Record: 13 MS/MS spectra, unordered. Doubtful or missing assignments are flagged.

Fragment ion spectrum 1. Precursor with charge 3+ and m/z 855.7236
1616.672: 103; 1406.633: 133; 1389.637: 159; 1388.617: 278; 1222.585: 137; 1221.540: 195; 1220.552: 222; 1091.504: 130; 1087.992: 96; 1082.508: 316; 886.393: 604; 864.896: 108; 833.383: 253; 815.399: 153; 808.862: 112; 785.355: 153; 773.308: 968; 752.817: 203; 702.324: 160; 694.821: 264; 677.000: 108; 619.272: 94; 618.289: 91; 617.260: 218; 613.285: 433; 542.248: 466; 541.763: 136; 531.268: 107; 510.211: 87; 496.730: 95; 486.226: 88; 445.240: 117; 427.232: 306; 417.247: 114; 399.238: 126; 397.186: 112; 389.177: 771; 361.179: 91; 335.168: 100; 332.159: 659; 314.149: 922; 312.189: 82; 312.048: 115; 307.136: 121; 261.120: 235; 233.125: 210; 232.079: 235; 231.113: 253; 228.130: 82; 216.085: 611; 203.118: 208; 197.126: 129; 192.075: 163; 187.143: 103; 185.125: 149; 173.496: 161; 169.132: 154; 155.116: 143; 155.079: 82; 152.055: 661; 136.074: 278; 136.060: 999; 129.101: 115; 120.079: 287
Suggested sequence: no peptide assigned
Precursor neutral mass: 2564.149 Da

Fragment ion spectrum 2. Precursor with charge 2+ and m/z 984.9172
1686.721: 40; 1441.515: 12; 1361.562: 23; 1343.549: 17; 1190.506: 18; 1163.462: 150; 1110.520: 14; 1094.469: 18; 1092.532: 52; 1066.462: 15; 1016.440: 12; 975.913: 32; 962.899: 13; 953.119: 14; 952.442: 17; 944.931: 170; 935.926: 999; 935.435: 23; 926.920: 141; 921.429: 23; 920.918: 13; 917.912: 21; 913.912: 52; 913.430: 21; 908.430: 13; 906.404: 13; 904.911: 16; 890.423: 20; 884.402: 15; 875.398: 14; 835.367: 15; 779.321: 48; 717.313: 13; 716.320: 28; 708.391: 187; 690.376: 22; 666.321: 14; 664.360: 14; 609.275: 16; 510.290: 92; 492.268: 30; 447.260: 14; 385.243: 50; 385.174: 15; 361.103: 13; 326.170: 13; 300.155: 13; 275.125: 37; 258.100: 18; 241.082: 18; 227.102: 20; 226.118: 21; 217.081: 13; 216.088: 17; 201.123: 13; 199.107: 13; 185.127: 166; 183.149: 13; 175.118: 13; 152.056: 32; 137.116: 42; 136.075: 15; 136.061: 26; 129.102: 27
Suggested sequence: unknown
Precursor neutral mass: 1967.820 Da

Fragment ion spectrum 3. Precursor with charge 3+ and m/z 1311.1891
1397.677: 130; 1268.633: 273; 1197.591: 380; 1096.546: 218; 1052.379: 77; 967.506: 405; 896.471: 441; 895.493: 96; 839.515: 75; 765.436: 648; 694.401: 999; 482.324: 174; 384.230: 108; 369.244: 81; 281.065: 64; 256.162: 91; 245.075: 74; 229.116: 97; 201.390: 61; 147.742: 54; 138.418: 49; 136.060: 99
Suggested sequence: not identified
Precursor neutral mass: 3930.545 Da

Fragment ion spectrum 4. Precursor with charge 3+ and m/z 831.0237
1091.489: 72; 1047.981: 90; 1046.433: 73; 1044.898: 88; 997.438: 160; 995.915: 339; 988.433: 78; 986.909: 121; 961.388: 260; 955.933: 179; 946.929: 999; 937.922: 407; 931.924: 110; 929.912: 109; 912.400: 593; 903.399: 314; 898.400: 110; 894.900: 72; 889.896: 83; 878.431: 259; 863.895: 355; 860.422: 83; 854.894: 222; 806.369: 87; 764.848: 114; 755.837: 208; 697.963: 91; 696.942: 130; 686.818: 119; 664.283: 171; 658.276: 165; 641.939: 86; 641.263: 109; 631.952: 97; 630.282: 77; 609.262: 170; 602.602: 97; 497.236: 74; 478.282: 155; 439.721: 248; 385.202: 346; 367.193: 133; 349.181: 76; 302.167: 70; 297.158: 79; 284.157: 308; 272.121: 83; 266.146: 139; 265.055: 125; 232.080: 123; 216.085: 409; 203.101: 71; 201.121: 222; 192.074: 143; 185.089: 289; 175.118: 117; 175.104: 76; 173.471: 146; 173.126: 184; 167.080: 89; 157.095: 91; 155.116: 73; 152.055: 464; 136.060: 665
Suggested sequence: LSTTPS(ph)PTS(ph)SLHEDGVEDFRR [0.45] / LSTTPS(ph)PTSS(ph)LHEDGVEDFRR [0.40] / none of these [0.15]
Species: Homo sapiens; Precursor neutral mass: 2490.049 Da
Fragment ions (best match): {"175.118": "y1+", "478.282": "y3+", "297.158": "y4++", "878.431": "y7+", "439.721": "y7++", "497.236": "y8++", "630.282": "y10++", "686.818": "y11++", "1044.898": "y17++", "201.121": "b2+", "302.167": "b3+", "860.422": "y7-H2O+", "764.848": "y13-H3PO4++", "863.895": "y15-H3PO4++", "995.915": "y17-H3PO4++", "1046.433": "y18-H3PO4++", "284.157": "b3-H2O+", "385.202": "b4-H2O+", "173.126": "a2+", "272.121": "int DGV"}

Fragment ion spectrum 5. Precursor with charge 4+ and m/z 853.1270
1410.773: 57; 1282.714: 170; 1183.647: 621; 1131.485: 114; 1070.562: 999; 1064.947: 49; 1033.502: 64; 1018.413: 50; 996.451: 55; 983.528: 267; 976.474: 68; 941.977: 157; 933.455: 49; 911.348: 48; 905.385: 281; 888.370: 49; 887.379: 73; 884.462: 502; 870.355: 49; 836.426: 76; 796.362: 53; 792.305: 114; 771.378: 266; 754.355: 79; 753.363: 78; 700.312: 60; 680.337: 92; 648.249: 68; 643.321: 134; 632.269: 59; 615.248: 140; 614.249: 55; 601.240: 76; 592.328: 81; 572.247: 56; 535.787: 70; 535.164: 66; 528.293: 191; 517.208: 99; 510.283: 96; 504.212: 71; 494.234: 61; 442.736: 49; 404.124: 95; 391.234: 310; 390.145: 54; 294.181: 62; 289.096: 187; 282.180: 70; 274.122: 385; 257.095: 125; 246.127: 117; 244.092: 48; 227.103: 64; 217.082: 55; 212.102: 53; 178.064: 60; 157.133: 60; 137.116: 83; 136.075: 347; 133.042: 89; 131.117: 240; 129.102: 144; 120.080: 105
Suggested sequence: IC(cam)QDMKEPEDNS(ph)PNTC(cam)QVISVIQDHPFK [0.99]
Theoretical neutral mass: 3408.4826 Da; Bond coverage: 18 of 27; Species: Homo sapiens; Precursor neutral mass: 3408.479 Da
Fragment ions: {"294.181": "y2+", "391.234": "y3+", "528.293": "y4+", "643.321": "y5+", "771.378": "y6+", "884.462": "y7+", "442.736": "y7++", "983.528": "y8+", "1070.562": "y9+", "535.787": "y9++", "1183.647": "y10+", "592.328": "y10++", "1282.714": "y11+", "1410.773": "y12+", "836.426": "y14++", "941.977": "y16++", "274.122": "b2+", "517.208": "b4+", "648.249": "b5+", "905.385": "b7+", "1131.485": "b9+", "129.102": "y1-H2O+", "510.283": "y4-H2O+", "753.363": "y6-H2O+", "754.355": "y6-NH3+", "1033.502": "y18-H3PO4++", "887.379": "b7-H2O+", "615.248": "b10-NH3++", "911.348": "b15-H2O++", "1064.947": "b18-H3PO4++", "246.127": "a2+", "212.102": "int PN", "227.103": "int EP", "244.092": "int QD", "289.096": "int C(cam)Q", "390.145": "int TC(cam)Q", "404.124": "int C(cam)QD", "494.234": "int IQDH", "504.212": "int DMKE", "535.164": "int C(cam)QDM", "601.240": "int PNTC(cam)Q", "700.312": "int PNTC(cam)QV", "120.080": "F immonium", "133.042": "C(cam) immonium", "888.370": "b7-H2O+ isotope"}

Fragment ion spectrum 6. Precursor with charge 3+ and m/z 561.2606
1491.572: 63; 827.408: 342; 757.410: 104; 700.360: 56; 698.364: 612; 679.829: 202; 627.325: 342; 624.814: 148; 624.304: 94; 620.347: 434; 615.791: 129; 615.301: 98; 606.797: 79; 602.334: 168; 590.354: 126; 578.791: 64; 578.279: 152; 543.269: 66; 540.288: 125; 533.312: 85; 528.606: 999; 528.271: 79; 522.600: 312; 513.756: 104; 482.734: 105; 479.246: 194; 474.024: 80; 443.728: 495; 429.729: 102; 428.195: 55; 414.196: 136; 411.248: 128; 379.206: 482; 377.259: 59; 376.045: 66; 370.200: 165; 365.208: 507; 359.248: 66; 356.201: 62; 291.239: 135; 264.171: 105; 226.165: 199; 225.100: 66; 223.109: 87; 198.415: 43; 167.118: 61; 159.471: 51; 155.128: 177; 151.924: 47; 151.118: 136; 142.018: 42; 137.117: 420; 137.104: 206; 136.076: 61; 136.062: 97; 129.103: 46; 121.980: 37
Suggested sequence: R(+10)PLS(ph)SSHEASEGQAK(+8) [0.50] / R(+10)PLSS(ph)SHEASEGQAK(+8) [0.30] / R(+10)PLSSS(ph)HEASEGQAK(+8) [0.15]
Species: Homo sapiens; Precursor neutral mass: 1680.760 Da
Fragment ions (best match): {"155.128": "y1+", "226.165": "y2+", "411.248": "y4+", "540.288": "y5+", "627.325": "y6+", "698.364": "y7+", "827.408": "y8+", "414.196": "y8++", "482.734": "y9++", "264.171": "b2+", "377.259": "b3+", "428.195": "b7++", "137.117": "y1-H2O+", "359.248": "b3-H2O+", "533.312": "b5-H3PO4+", "620.347": "b6-H3PO4+", "757.410": "b7-H3PO4+", "379.206": "b7-H3PO4++", "443.728": "b8-H3PO4++", "479.246": "b9-H3PO4++", "615.791": "b12-H3PO4++", "679.829": "b13-H3PO4++", "528.606": "precursor-H3PO4+++", "225.100": "int SH"}

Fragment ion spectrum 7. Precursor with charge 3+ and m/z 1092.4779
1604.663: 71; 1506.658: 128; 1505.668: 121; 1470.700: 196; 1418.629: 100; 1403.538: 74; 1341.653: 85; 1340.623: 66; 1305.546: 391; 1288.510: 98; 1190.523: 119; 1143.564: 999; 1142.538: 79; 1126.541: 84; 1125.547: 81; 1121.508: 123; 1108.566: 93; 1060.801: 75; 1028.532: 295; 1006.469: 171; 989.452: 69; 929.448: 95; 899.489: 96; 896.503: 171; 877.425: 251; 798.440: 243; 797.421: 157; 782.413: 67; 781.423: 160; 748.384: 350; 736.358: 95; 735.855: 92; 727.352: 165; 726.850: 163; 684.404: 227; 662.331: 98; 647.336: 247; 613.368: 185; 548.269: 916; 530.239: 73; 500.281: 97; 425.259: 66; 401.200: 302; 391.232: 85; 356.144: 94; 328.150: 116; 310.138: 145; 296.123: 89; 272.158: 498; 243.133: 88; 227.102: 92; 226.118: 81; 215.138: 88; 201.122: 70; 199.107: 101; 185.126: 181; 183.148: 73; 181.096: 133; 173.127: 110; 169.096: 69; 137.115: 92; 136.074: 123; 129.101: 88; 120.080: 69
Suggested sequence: R(+10)YGLLANTEDPTEMASLDS(ph)DEETVFESR(+10) [0.99]
Theoretical neutral mass: 3274.4128 Da; Bond coverage: 18 of 27; Species: Homo sapiens; Precursor neutral mass: 3274.412 Da
Fragment ions: {"185.126": "y1+", "272.158": "y2+", "401.200": "y3+", "548.269": "y4+", "647.336": "y5+", "748.384": "y6+", "877.425": "y7+", "1006.469": "y8+", "1121.508": "y9+", "500.281": "b4+", "613.368": "b5+", "684.404": "b6+", "798.440": "b7+", "899.489": "b8+", "1028.532": "b9+", "1143.564": "b10+", "1341.653": "b12+", "1470.700": "b13+", "735.855": "b13++", "989.452": "y8-NH3+", "1190.523": "y10-H3PO4+", "1305.546": "y11-H3PO4+", "1418.629": "y12-H3PO4+", "1505.668": "y13-H3PO4+", "781.423": "b7-NH3+", "1125.547": "b10-H2O+", "1126.541": "b10-NH3+", "662.331": "b12-H2O++", "726.850": "b13-H2O++", "173.127": "int SL-CO", "181.096": "int PT-H2O", "199.107": "int PT", "201.122": "int SL", "310.138": "int PTE-H2O", "328.150": "int PTE", "120.080": "F immonium", "136.074": "Y immonium", "727.352": "b13-H2O++ isotope", "736.358": "b13++ isotope", "782.413": "b7-NH3+ isotope", "1506.658": "y13-H3PO4+ isotope"}

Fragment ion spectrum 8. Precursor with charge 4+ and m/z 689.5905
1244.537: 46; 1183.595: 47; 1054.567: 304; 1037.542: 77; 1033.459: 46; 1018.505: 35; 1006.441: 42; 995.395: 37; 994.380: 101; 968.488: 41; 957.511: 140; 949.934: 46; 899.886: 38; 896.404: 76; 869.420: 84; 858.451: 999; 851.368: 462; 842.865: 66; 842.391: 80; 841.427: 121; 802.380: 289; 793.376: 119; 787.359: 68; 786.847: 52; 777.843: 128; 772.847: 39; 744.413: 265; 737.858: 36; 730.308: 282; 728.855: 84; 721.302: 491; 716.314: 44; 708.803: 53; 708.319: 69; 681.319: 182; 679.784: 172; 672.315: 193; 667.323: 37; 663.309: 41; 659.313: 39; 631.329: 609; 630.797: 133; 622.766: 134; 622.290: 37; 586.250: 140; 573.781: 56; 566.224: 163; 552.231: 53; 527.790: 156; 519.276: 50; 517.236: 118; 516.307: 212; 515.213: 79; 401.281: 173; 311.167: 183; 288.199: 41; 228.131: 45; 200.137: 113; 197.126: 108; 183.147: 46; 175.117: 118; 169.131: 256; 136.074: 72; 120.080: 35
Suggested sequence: DRSSS(ph)APNVHINTIEPVNIDDLIR [0.40] / DRSS(ph)SAPNVHINTIEPVNIDDLIR [0.30] / DRS(ph)SSAPNVHINTIEPVNIDDLIR [0.25]
Species: Homo sapiens; Precursor neutral mass: 2754.333 Da
Fragment ions (best match): {"175.117": "y1+", "288.199": "y2+", "401.281": "y3+", "516.307": "y4+", "631.329": "y5+", "744.413": "y6+", "858.451": "y7+", "957.511": "y8+", "1054.567": "y9+", "527.790": "y9++", "1183.595": "y10+", "994.380": "b9+", "566.224": "b10++", "1244.537": "b11+", "622.766": "b11++", "679.784": "b12++", "730.308": "b13++", "786.847": "b14++", "851.368": "b15++", "899.886": "b16++", "1006.441": "b18++", "841.427": "y7-NH3+", "1037.542": "y9-NH3+", "519.276": "y9-NH3++", "515.213": "b5-H3PO4+", "586.250": "b6-H3PO4+", "896.404": "b9-H3PO4+", "1033.459": "b10-H3PO4+", "517.236": "b10-H3PO4++", "573.781": "b11-H3PO4++", "630.797": "b12-H3PO4++", "681.319": "b13-H3PO4++", "721.302": "b13-H2O++", "737.858": "b14-H3PO4++", "777.843": "b14-H2O++", "802.380": "b15-H3PO4++", "842.865": "b15-NH3++", "169.131": "int PV-CO", "197.126": "int PV", "200.137": "int IN-CO", "228.131": "int IN", "311.167": "int PNV", "787.359": "b14++ isotope", "995.395": "b9+ isotope"}

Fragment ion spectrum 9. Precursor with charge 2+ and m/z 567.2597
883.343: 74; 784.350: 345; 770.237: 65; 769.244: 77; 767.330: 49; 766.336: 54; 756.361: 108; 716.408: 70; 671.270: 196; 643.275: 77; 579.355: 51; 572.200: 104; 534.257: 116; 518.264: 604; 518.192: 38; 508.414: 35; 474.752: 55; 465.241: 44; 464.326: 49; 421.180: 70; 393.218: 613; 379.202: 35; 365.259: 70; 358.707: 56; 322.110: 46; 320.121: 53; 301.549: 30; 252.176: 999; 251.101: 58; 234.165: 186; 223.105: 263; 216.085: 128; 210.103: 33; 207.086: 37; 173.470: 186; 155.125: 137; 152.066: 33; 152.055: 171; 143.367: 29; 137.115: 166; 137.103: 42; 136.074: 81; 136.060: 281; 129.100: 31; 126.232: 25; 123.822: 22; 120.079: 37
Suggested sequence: SYS(ph)HDVLPK(+8) [0.98]
Theoretical neutral mass: 1132.5045 Da; Bond coverage: 7 of 8; Species: Homo sapiens; Precursor neutral mass: 1132.505 Da
Fragment ions: {"155.125": "y1+", "252.176": "y2+", "365.259": "y3+", "464.326": "y4+", "579.355": "y5+", "716.408": "y6+", "358.707": "y6++", "251.101": "b2+", "769.244": "b6+", "137.115": "y1-H2O+", "234.165": "y2-H2O+", "393.218": "y7-H3PO4++", "474.752": "y8-H3PO4++", "320.121": "b3-H3PO4+", "572.200": "b5-H3PO4+", "671.270": "b6-H3PO4+", "784.350": "b7-H3PO4+", "223.105": "a2+", "518.264": "precursor-H3PO4++", "465.241": "int HDVL", "136.074": "Y immonium", "770.237": "b6+ isotope"}

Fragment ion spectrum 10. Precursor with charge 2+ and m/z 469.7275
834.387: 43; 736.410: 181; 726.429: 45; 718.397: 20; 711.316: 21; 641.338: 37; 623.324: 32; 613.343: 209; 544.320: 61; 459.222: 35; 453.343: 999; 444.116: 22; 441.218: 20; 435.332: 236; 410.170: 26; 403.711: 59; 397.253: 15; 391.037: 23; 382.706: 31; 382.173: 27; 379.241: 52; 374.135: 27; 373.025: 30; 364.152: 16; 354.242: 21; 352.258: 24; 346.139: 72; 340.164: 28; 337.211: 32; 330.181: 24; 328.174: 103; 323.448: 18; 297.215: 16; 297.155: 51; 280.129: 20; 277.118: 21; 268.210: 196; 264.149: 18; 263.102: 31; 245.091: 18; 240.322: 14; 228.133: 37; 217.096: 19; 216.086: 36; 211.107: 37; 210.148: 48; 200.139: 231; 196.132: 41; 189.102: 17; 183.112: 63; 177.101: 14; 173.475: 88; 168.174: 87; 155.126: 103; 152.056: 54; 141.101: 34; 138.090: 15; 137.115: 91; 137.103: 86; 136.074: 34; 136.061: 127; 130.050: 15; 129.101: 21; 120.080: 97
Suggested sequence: NLS(ph)FEIK(+8) [0.99]
Theoretical neutral mass: 937.4401 Da; Bond coverage: 5 of 6; Species: Homo sapiens; Precursor neutral mass: 937.440 Da
Fragment ions: {"155.126": "y1+", "268.210": "y2+", "397.253": "y3+", "544.320": "y4+", "711.316": "y5+", "228.133": "b2+", "137.115": "y1-H2O+", "379.241": "y3-H2O+", "264.149": "y4-NH3++", "613.343": "y5-H3PO4+", "726.429": "y6-H3PO4+", "211.107": "b2-NH3+", "297.155": "b3-H3PO4+", "200.139": "a2+", "444.116": "int S(ph)FE", "120.080": "F immonium"}

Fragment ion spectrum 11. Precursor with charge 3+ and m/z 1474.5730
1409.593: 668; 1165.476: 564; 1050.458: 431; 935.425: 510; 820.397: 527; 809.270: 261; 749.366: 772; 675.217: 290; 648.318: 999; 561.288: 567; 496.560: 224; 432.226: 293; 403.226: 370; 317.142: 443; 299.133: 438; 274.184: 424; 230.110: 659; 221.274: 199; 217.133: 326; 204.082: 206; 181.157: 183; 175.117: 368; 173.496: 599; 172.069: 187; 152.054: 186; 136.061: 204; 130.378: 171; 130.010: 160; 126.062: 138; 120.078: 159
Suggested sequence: not identified
Precursor neutral mass: 4420.697 Da

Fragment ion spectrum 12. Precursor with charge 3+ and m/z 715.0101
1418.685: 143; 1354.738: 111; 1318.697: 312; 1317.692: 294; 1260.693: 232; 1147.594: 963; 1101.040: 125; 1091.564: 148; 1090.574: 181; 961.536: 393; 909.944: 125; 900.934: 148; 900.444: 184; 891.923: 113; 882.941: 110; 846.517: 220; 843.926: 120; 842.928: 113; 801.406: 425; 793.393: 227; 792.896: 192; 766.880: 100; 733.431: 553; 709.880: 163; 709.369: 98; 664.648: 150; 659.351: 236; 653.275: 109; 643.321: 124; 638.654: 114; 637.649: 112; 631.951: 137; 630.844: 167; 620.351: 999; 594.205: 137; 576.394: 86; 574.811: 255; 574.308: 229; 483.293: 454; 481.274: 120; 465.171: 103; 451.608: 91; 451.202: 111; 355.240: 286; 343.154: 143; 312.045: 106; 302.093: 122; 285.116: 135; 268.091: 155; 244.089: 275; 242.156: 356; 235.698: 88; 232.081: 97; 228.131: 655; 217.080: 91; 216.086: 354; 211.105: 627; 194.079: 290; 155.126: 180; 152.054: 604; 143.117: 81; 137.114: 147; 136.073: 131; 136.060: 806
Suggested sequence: VQDTS(ph)NTGLGEDIIHQLSK(+8) [0.90] / VQDT(ph)SNTGLGEDIIHQLSK(+8) [0.05]
Theoretical neutral mass: 2142.0085 Da; Bond coverage: 16 of 18; Species: Homo sapiens; Precursor neutral mass: 2142.008 Da
Fragment ions (best match): {"155.126": "y1+", "242.156": "y2+", "355.240": "y3+", "483.293": "y4+", "620.351": "y5+", "733.431": "y6+", "846.517": "y7+", "961.536": "y8+", "481.274": "y8++", "1090.574": "y9+", "1147.594": "y10+", "574.308": "y10++", "1260.693": "y11+", "630.844": "y11++", "1317.692": "y12+", "659.351": "y12++", "709.880": "y13++", "766.880": "y14++", "900.934": "y16++", "228.131": "b2+", "343.154": "b3+", "137.114": "y1-H2O+", "801.406": "y15-H3PO4++", "891.923": "y16-H2O++", "211.105": "b2-NH3+", "217.080": "int DT", "244.089": "int QD", "302.093": "int GED", "574.811": "y10++ isotope", "1091.564": "y9+ isotope", "1318.697": "y12+ isotope"}

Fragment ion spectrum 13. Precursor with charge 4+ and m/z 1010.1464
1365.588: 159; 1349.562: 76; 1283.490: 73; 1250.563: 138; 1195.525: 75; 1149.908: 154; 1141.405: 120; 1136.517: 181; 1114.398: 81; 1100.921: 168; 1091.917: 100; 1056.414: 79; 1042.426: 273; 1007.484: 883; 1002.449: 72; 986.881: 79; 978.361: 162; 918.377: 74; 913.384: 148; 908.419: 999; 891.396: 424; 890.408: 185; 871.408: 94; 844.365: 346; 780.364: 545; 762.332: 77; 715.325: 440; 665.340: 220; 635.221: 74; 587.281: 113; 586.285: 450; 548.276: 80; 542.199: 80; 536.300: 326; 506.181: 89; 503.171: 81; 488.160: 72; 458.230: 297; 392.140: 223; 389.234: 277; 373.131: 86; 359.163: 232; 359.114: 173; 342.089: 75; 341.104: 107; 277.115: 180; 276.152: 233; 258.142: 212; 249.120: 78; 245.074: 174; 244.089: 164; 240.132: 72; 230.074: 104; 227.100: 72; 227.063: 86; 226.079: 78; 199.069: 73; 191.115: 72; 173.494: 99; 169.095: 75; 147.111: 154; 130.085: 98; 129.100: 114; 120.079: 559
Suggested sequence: RSDVQEES(ph)EGS(ph)DTDDNKDSAAFEDNEVQDEFLEK [0.45] / RSDVQEES(ph)EGSDTDDNKDS(ph)AAFEDNEVQDEFLEK [0.30] / RSDVQEES(ph)EGSDT(ph)DDNKDSAAFEDNEVQDEFLEK [0.15]
Species: Homo sapiens; Precursor neutral mass: 4036.556 Da
Fragment ions (best match): {"147.111": "y1+", "276.152": "y2+", "389.234": "y3+", "536.300": "y4+", "665.340": "y5+", "780.364": "y6+", "908.419": "y7+", "1007.484": "y8+", "1136.517": "y9+", "1250.563": "y10+", "1365.588": "y11+", "359.163": "b3+", "458.230": "b4+", "586.285": "b5+", "715.325": "b6+", "844.365": "b7+", "506.181": "b8++", "129.100": "y1-H2O+", "130.085": "y1-NH3+", "258.142": "y2-H2O+", "890.408": "y7-H2O+", "891.396": "y7-NH3+", "913.384": "b8-H3PO4+", "1042.426": "b9-H3PO4+", "1114.398": "b20-H3PO4++", "1149.908": "b21-H3PO4++", "226.079": "int NE-H2O", "227.063": "int ED-H2O", "230.074": "int DN", "244.089": "int NE", "245.074": "int ED", "249.120": "int FE-CO", "277.115": "int FE", "341.104": "int EDN-H2O", "359.114": "int EDN", "373.131": "int QDE", "392.140": "int FED", "488.160": "int EDNE", "120.079": "F immonium", "587.281": "b5+ isotope"}

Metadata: The sample was obtained from Homo sapiens. The experiment used Orbitrap Fusion as its mass spectrometer.